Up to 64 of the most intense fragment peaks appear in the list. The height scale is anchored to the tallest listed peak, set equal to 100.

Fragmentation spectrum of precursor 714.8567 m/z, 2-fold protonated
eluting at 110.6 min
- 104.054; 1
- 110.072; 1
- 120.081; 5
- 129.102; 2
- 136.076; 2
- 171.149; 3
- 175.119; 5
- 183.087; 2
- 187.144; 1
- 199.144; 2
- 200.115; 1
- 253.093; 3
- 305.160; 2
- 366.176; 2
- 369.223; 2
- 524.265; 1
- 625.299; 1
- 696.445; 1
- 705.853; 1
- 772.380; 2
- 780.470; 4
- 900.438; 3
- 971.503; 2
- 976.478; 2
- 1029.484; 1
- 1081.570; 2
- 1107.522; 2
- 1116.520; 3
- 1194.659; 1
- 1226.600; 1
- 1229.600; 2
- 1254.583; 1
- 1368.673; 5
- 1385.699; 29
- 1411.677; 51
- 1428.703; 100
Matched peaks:
175.12: y1
524.27: y4
772.38: y6
900.44: y7
1029.48: y8
1116.52: y9
1229.60: y10
200.12: b1
976.48: b8
1107.52: b9
1254.58: b10
305.16: y2-NH3
1226.60: a10
705.85: parent-H2O^2
1428.70: parent
104.05: immonium M
120.08: immonium F
Possible peptides:
1. [Carbamyl]-RISEQFTAMFR (prob. 40%)
Measured neutral mass: 1427.699 Da

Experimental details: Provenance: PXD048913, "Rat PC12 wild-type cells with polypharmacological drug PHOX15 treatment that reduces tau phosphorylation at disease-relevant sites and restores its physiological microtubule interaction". The material is from Rattus norvegicus. The proteins had been digested by trypsin. The experiment used Q Exactive as its mass spectrometer.